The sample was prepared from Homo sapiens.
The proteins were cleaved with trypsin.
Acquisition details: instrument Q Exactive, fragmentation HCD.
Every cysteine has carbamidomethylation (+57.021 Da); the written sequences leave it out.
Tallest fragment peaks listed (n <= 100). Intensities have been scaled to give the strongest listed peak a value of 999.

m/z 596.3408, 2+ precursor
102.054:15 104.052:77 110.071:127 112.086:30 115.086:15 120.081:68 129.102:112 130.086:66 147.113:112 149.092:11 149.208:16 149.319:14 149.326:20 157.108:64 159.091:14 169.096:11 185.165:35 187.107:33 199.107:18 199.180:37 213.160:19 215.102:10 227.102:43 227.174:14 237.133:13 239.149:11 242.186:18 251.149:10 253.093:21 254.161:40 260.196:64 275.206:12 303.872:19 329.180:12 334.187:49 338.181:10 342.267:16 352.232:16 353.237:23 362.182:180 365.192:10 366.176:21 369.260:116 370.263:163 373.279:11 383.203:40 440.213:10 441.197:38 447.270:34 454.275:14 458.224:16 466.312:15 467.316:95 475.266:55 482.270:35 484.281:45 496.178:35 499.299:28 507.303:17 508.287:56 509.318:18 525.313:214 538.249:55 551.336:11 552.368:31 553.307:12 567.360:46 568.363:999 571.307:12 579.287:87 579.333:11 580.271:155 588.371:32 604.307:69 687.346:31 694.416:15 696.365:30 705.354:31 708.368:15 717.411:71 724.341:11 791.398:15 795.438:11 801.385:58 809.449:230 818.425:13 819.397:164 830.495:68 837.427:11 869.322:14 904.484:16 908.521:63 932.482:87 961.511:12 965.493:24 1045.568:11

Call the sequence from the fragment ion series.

The precursor ion at m/z 596.3408 carries charge 2+, so its neutral mass is 1190.667 Da.

y ladder from the C-terminus, baseline water + proton = 19.018:
y1 147.113: +128.095 = K
y2 260.196: +113.083 = L/I
y3 373.279: +113.083 = L/I
y5 588.371: +215.092 = possibly N + T, or Q + S
y6 717.411: +129.040 = E
y7 830.495: +113.084 = L/I
Step from the last y ion to MH+: 361.18 = an unassigned stretch

b series | from N-terminus | start H+ (1.007):
b 362.182: +361.175 = an unassigned stretch
b 475.266: +113.084 = L/I
b 604.307: +129.041 = E
b 705.354: +101.047 = T
b 819.397: +114.043 = N
b 932.482: +113.085 = L/I
b 1045.568: +113.086 = L/I
From the end of the b ladder to the whole peptide (MH+, less water): 128.10 = K

So far the sequence reads {361.175}LETNLLK, with masses in place of the unread parts. L is written for L/I.

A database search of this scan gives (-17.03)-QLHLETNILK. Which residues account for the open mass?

361.175: (-17.03)-QLH, 361.175 by calculation
Whole peptide: calculated 1190.666 Da, measured 1190.667.

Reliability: very strong, 99%
Peak identities:
imm. E 102.054
imm. H 110.071
y1-H2O 129.102
y1-NH3 130.086
y1 147.113
y2-H2O 242.186
y2 260.196
internal TNI 329.180
a3 334.187
b3 362.182
y3 373.279
a4 447.270
internal LETN 458.224
b4 475.266
y8++ 484.281
y5 588.371
b5 604.307
b6-H2O 687.346
b6 705.354
y6 717.411
a7 791.398
b7-H2O 801.385
b7 819.397
y7 830.495
a8 904.484
b8 932.482
b9 1045.568